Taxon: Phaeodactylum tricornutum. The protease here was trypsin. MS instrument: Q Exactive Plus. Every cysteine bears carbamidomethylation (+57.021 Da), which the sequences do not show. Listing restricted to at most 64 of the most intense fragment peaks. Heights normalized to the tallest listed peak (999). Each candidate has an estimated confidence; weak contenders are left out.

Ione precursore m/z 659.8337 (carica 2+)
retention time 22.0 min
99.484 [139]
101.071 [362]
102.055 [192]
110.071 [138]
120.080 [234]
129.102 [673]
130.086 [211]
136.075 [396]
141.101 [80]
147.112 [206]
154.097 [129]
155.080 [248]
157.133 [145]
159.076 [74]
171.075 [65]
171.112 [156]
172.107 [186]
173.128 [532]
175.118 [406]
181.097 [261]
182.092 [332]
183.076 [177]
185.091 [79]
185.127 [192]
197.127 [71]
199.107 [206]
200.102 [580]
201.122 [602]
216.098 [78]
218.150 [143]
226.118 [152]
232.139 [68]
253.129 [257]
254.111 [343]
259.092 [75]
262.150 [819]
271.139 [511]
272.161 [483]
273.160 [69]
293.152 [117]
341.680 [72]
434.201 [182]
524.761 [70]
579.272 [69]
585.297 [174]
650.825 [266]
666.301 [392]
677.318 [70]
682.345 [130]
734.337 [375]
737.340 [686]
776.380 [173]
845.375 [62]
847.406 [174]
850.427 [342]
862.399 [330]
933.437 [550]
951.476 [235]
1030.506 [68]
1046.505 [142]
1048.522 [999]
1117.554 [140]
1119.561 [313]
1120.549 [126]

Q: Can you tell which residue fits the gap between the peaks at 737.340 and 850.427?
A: Subtraction gives 113.087, which matches the residue mass of leucine or isoleucine (L/I) (113.084).

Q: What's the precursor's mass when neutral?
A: Multiplying (m/z − 1.00728) by 2 gives a neutral mass of 1317.653 Da.

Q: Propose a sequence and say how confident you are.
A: QAAPTLASTTDSR (secure, 99%)

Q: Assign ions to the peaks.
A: 101.071 = a1 | 157.133 = internal-LA-CO | 159.076 = internal-AS | 171.112 = internal-PT-CO | 172.107 = a2 | 175.118 = y1 | 181.097 = internal-PT-H2O | 182.092 = b2-H2O | 183.076 = b2-NH3 | 185.127 = internal-LA | 199.107 = internal-PT | 200.102 = b2 | 253.129 = b3-H2O | 254.111 = b3-NH3 | 262.150 = y2 | 271.139 = b3 | 272.161 = internal-LAS | 524.761 = y10++ | 579.272 = y5 | 650.825 = parent-H2O++ | 666.301 = y6 | 737.340 = y7 | 850.427 = y8 | 951.476 = y9 | 1030.506 = y10-H2O | 1048.522 = y10 | 1119.561 = y11

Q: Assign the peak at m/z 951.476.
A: mz=951.476; ion=y9; description=the last 9 residues (TLASTTDSR), charge 1+

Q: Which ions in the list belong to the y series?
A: y1, y2, y5, y6, y7, y8, y9, y10 and y11.

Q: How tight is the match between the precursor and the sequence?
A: Taking 659.8335 as the calculated m/z, the error equals +0.3 ppm.